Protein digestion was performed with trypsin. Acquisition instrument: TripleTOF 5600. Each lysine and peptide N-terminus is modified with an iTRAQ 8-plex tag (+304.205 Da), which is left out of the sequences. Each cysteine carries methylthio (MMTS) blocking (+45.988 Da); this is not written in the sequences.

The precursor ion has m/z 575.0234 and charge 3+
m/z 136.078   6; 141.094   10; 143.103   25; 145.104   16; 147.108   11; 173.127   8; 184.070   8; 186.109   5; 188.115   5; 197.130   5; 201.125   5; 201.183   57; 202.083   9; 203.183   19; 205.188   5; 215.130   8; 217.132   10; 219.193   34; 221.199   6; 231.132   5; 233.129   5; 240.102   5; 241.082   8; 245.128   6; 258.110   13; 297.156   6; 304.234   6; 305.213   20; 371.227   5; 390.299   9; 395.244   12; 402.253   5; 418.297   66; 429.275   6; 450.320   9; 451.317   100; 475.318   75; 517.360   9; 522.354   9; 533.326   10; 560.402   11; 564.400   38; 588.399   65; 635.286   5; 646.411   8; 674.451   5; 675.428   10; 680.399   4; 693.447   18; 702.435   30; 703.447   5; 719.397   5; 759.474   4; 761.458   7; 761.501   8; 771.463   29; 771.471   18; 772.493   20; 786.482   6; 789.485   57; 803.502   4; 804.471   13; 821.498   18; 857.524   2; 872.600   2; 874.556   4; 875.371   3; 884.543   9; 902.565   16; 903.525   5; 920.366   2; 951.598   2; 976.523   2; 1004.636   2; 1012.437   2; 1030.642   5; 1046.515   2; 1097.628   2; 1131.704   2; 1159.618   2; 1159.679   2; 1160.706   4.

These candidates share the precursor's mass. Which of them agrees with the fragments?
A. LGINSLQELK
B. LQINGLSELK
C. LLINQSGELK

LGINSLQELK, listed as A. Counting the matched b and y ions gives 11 for A, 5 for B and 5 for C.

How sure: almost certain
Assigned peaks:
| m/z | ion |
|---|---|
| 173.127 | SL-CO internal |
| 184.070 | NS-H2O internal |
| 201.125 | SL internal |
| 202.083 | NS internal |
| 258.110 | QE internal |
| 305.213 | tag ion |
| 390.299 | a1 |
| 402.253 | y4-H2O^2+ |
| 418.297 | b1 |
| 451.317 | y1 |
| 475.318 | b2 |
| 560.402 | a3 |
| 564.400 | y2 |
| 588.399 | b3 |
| 674.451 | a4 |
| 675.428 | y3-H2O |
| 693.447 | y3 |
| 702.435 | b4 |
| 771.463 | b5-H2O |
| 789.485 | b5 |
| 803.502 | y4-H2O |
| 804.471 | y4-NH3 |
| 821.498 | y4 |
| 884.543 | b6-H2O |
| 902.565 | b6 |
| 1159.679 | b8 |